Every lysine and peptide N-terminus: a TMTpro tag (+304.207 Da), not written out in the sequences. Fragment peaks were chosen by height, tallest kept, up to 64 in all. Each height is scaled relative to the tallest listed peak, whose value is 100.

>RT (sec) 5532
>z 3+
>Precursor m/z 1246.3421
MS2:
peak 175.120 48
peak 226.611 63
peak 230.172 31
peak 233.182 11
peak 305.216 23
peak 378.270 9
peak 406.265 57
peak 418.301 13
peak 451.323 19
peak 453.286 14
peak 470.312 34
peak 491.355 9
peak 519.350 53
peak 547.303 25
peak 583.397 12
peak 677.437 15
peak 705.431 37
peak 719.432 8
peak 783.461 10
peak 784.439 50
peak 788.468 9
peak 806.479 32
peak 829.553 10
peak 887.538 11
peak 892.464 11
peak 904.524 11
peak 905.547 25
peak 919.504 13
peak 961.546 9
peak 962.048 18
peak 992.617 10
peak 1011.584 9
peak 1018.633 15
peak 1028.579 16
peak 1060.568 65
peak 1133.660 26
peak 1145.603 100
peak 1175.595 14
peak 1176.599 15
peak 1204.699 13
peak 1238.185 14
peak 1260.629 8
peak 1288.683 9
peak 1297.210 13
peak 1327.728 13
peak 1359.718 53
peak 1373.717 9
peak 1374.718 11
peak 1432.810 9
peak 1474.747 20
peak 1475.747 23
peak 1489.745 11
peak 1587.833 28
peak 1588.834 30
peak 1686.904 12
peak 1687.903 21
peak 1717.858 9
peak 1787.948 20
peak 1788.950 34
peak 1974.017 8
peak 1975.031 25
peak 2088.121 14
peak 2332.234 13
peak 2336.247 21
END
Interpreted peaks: 175.120: y1, 547.303: y5, 919.504: y9, 1145.603: y11, 1260.629: y12, 1373.717: y13, 418.301: b1, 892.464: b5, 719.432: b7²⁺, 783.461: b8²⁺, 904.524: b10²⁺, 961.546: b11²⁺, 305.216: whole tag, 962.048: b11²⁺ M+1, 1374.718: y13 M+1
Proposed peptide: LSEEELKQLENVLDDLDPESATLPAGFR 90%
Mods: only the fixed ones
Formula: C152[13C]14H268N36[15N]4O56
Theoretical neutral mass: 3735.9704 Da
Intensity explained: 23%
Neutral mass: 3736.004 Da
Stretches of unproven order: S2-E5, L6-K7, L9-E10, V12-D15, P18-E19, S20-L23, P24-F27

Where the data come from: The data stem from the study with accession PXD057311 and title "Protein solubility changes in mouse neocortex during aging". Sample source (organism): Mus musculus. Sample details: run type: fraction series; material: neocortex; fraction: basic pH fraction 64. Proteolysis was carried out with trypsin. Acquired on Orbitrap Exploris 480 with HCD.